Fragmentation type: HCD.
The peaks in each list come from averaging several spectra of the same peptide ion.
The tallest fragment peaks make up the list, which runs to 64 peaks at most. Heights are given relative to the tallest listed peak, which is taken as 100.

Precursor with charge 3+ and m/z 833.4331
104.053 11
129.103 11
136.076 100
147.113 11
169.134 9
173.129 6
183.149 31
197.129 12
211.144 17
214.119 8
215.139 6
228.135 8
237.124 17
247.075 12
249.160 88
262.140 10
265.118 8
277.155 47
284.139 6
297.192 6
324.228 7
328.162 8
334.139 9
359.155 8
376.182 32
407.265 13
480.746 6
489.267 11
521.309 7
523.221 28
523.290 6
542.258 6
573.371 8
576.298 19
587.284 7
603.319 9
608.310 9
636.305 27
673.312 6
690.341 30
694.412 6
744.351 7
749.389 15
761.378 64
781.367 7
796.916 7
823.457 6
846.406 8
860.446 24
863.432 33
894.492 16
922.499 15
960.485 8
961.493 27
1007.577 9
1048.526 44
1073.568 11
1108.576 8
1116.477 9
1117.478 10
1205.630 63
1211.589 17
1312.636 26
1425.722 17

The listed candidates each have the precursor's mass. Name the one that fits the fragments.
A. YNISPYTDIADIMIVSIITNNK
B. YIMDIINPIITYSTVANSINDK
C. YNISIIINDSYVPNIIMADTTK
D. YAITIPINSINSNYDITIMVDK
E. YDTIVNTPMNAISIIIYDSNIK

YIMDIINPIITYSTVANSINDK, listed as B. Count the b and y ions that match: 1 for A, 20 for B, 1 for C, 3 for D and 2 for E.

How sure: very strong, 99%
Assigned peaks: imm Y (136.08), a2 (249.16), y7 (761.38), b2 (277.16), y10 (1048.53), b7 (863.43), y3 (376.18), int. PI-CO (183.15), y6 (690.34), b4 (523.22), y9 (961.49), b5 (636.31), y12 (1312.64), y8 (860.45), y5 (576.30), y13 (1425.72), int. PI (211.14), y11 (1211.59), int. TY-CO (237.12), b6 (749.39), int. IT-H2O (197.13), int. MD (247.08), imm M (104.05), b9 (1073.57), y4 (489.27), y1-H2O (129.10), y1 (147.11), y2 (262.14), a5 (608.31), b8 (960.49), b7-NH3 (846.41), y3-NH3 (359.16), int. IN (228.14), int. TY (265.12), int. PII (324.23), y7-NH3 (744.35), int. IT (215.14), y6-NH3 (673.31)